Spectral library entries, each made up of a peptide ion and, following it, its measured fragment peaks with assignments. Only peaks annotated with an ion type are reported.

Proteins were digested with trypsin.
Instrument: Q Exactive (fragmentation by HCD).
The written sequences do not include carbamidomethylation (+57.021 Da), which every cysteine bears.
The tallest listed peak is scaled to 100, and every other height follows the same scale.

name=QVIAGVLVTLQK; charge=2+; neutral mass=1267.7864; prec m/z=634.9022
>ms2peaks
101.0713(23) = a1, 129.0659(8) = internal-AG, 129.1022(44) = y1-H2O, 130.0862(18) = y1-NH3, 147.1127(27) = y1, 157.0970(11) = internal-GV
157.1335(11) = internal-IA-CO, 183.1127(55) = internal-VT-H2O, 185.1283(11) = internal-IA, 185.1646(11) = internal-VI-CO, 187.1439(11) = internal-TL-CO, 200.1391(100) = a2
201.1231(14) = internal-VT, 210.1235(37) = b2-H2O, 211.1076(9) = b2-NH3, 213.1594(9) = internal-VI, 215.1387(9) = internal-TL, 228.1340(55) = b2
242.1496(13) = internal-LQ, 257.1603(11) = y2-H2O, 258.1444(21) = y2-NH3, 270.1808(8) = internal-GVL, 275.1707(11) = y2, 313.2226(6) = a3
323.2072(13) = b3-H2O, 324.1913(26) = b3-NH3, 341.2177(23) = b3, 388.2552(13) = y3, 395.2281(10) = b4-NH3, 452.2505(13) = b5-NH3
489.3028(32) = y4, 550.3339(7) = b6-H2O, 588.3712(13) = y5, 625.8947(9) = prec-H2O^2, 663.4182(8) = b7-H2O, 701.4547(19) = y6
857.5443(26) = y8, 928.5823(23) = y9, 1041.6654(18) = y10
$$$$
Certainty: 99%

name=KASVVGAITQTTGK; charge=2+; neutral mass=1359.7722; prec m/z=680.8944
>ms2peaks
101.0713(6) = imm Q, 101.1076(7) = a1, 129.0658(4) = internal-GA, 129.1023(100) = y1-H2O, 130.0862(10) = y1-NH3, 147.1127(19) = y1
172.1447(4) = a2, 182.1287(6) = b2-H2O, 183.1128(7) = b2-NH3, 186.1237(4) = y2-H2O, 187.1076(7) = y2-NH3, 200.1393(18) = b2
204.1341(17) = y2, 212.1030(4) = internal-TQ-H2O, 230.1131(6) = internal-TQ, 240.1339(7) = internal-ASV-H2O, 242.1500(3) = internal-GAI, 258.1441(4) = internal-ASV
287.1705(6) = b3, 305.1816(14) = y3, 341.2180(4) = internal-VGAI, 343.1979(3) = internal-ITQ, 358.2443(8) = a4, 368.2281(4) = b4-H2O
386.2393(9) = b4, 406.2291(10) = y4, 457.3128(10) = a5, 485.3064(9) = b5, 517.2619(3) = y5-NH3, 534.2888(5) = y5
613.3680(3) = b7, 635.3348(12) = y6, 671.8887(5) = prec-H2O^2, 672.3896(5) = prec-H2O^2 13C, 726.4501(5) = b8, 748.4177(5) = y7
819.4568(5) = y8, 876.4768(29) = y9, 975.5468(15) = y10, 1074.6135(5) = y11, 1161.6456(8) = y12, 1232.6859(6) = y13
$$$$
Certainty: 99%

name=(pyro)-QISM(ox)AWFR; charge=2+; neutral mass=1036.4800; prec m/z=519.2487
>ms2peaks
84.0448(9) = a1, 86.0969(100) = imm L/I, 101.0713(4) = imm Q, 104.0531(3) = imm M, 120.0809(30) = imm F, 158.0922(7) = y1-NH3
159.0915(9) = imm W, 173.1283(6) = internal-IS-CO, 175.1188(38) = y1, 197.1283(26) = a2, 201.1232(9) = internal-IS, 217.0642(5) = internal-SM(ox)-H2O
225.1230(5) = b2, 235.0743(11) = internal-SM(ox), 258.1231(4) = internal-AW, 305.1599(8) = y2-NH3, 306.1115(3) = internal-SM(ox)A, 312.1548(9) = b3
322.1870(28) = y2, 441.1799(9) = b4-H2O, 459.1899(9) = b4, 487.2480(10) = prec-CH4SO^2, 491.2387(3) = y3-NH3, 508.2666(24) = y3
579.3028(32) = y4, 662.3417(3) = y5-CH4SO, 749.3710(7) = y6-CH4SO
$$$$
Certainty: 99%

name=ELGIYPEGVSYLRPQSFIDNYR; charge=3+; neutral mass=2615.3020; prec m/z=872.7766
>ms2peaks
215.1388(17) = a2, 225.1233(21) = b2-H2O, 243.1337(9) = b2, 282.1447(6) = b3-H2O, 284.1235(7) = internal-PEG, 300.1548(20) = b3
334.1749(3) = internal-GIY, 383.1932(4) = internal-PEGV, 385.2440(10) = a4, 395.2286(8) = b4-H2O, 413.2393(5) = b4, 452.2248(26) = y3
463.2178(2) = internal-SFID, 786.3981(4) = y12^2, 821.4108(2) = y13-NH3^2, 829.9167(8) = y13^2, 830.4207(10) = y13^2 13C, 879.4514(5) = y14^2
907.9637(13) = y15^2, 908.4653(23) = y15^2 13C, 972.4869(6) = y16^2, 972.9829(8) = y16^2 13C, 1012.5026(5) = y17-NH3^2, 1021.0108(55) = y17^2
1021.5116(100) = y17^2 13C, 1102.5443(16) = y18^2, 1139.5498(8) = y9, 1187.5959(6) = y20^2
$$$$
Certainty: 99%

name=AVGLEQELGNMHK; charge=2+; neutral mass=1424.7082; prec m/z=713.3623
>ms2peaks
101.0713(4) = imm Q, 102.0552(7) = imm E, 110.0715(24) = imm H, 129.1022(14) = y1-H2O, 130.0863(9) = y1-NH3, 143.1178(100) = a2
147.1126(13) = y1, 157.0970(2) = internal-VG, 171.1126(56) = b2, 215.1388(6) = internal-LE-CO, 228.1340(60) = b3, 240.0976(12) = internal-EQ-H2O
243.1337(5) = internal-LE, 258.1081(9) = internal-EQ, 266.1607(13) = y2-H2O, 269.1063(5) = internal-MH, 270.1810(3) = internal-VGL, 284.1714(21) = y2
300.1551(9) = internal-GLE, 313.2229(19) = a4, 341.2178(5) = b4, 371.1922(7) = internal-LEQ, 415.2119(7) = y3, 440.1705(5) = internal-GNMH
469.7288(3) = y8-H2O^2, 470.2214(5) = y8-NH3^2, 529.2546(5) = y4, 534.2504(6) = y9-H2O^2, 543.2567(2) = y9^2, 569.2475(3) = y5-NH3
586.2761(26) = y5, 628.3073(5) = y11^2, 699.3595(20) = y6, 810.3983(5) = y7-H2O, 828.4029(13) = y7, 938.4515(4) = y8-H2O
939.4376(13) = y8-NH3, 956.4603(10) = y8, 1067.4933(7) = y9-H2O, 1085.5037(16) = y9, 1238.5894(3) = y11-NH3, 1255.6090(10) = y11
$$$$
Certainty: 99%